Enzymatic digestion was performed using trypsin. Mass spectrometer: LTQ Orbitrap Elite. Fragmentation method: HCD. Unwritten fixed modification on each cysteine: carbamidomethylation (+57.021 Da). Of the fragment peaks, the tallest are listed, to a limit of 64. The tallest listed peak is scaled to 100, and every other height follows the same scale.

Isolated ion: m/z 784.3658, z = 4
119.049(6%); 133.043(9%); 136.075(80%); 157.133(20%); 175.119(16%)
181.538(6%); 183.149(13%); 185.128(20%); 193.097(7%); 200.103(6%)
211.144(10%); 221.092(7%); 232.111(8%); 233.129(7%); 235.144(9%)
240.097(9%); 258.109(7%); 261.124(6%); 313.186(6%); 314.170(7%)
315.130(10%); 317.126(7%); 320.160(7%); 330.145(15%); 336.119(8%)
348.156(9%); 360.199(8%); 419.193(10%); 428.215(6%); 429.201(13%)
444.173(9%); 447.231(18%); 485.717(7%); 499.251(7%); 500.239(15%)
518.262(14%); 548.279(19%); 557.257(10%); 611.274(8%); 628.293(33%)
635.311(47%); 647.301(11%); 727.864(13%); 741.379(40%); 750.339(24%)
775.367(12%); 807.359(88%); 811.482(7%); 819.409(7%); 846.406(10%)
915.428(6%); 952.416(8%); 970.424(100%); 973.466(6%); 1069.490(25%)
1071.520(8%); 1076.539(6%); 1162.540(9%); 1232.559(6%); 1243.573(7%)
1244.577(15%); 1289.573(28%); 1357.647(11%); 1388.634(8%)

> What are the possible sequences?
ALEDAQIPYSAVEQACVGYVYGDSTSGQR 99%

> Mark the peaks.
[(133.043, "imm C(cam)"), (136.075, "imm Y"), (157.133, "a2"), (175.119, "y1"), (183.149, "internal IP-CO"), (185.128, "b2"), (193.097, "internal GY-CO"), (200.103, "internal AQ"), (211.144, "internal IP"), (221.092, "internal GY"), (233.129, "internal PY-CO"), (240.097, "internal EQ-H2O"), (258.109, "internal EQ"), (261.124, "internal PY"), (313.186, "internal AQI"), (314.170, "b3"), (315.130, "internal DAQ"), (317.126, "internal CVG"), (320.160, "internal VGY"), (330.145, "internal PYS-H2O"), (336.119, "internal YGD"), (348.156, "internal PYS"), (360.199, "y3"), (419.193, "internal PYSA"), (428.215, "internal DAQI"), (429.201, "b4"), (444.173, "internal EDAQ"), (447.231, "y4"), (485.717, "y9++"), (500.239, "b5"), (518.262, "internal PYSAV"), (548.279, "y5"), (628.293, "b6"), (635.311, "y6"), (647.301, "internal PYSAVE"), (741.379, "b7"), (750.339, "y7"), (807.359, "y8"), (952.416, "y9-H2O"), (970.424, "y9"), (1069.490, "y10"), (1232.559, "y11"), (1289.573, "y12"), (1388.634, "y13")]

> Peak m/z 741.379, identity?
m/z 741.379 is assigned as b7, that is, the first 7 residues (ALEDAQI), charge 1+.

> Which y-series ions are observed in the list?
y1, y3, y4, y5, y6, y7, y8, y9, y10, y11, y12 and y13.

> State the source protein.
Sterol carrier protein 2 (Scp2, P32020), residues 46 to 74.